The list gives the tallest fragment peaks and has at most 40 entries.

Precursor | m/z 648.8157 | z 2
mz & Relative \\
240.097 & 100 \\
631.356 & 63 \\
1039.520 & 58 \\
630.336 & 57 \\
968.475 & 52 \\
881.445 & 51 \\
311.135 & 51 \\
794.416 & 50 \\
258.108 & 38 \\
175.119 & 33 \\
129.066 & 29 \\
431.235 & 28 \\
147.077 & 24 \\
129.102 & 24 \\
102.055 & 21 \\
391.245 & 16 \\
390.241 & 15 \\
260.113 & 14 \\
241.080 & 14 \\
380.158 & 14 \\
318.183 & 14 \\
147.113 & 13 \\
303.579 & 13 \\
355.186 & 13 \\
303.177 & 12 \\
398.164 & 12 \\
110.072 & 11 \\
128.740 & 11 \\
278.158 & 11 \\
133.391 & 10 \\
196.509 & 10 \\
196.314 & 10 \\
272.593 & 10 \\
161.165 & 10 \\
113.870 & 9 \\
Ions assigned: y1 (175.119), y2 (303.177), y3 (431.235), y5 (631.356), y6 (794.416), y7 (881.445), y8 (968.475), y9 (1039.520), b2 (258.108), b2-H2O (240.097), b2-NH3 (241.080), b3-H2O (311.135), b4-H2O (398.164), a1 (102.055)
Top hit: EQASSYSLQQR
ID confidence: 99%
Could also be: -
Modified residues: none; Chemical formula: C53H85N17O21; Matched intensity: 63%; Cleavages seen: 8 of 10; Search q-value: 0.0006; Protein's organism: Bos taurus; Stretches of unproven order: E1-Q2, S7-L8

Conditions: The biological source of the sample is Bos taurus. Recorded for this sample: strain: German Holstein; material: kidney cortex and medulla; medium: total mixed ration, 15% crude protein. Cleaved with trypsin. Source instrument: Q Exactive HF.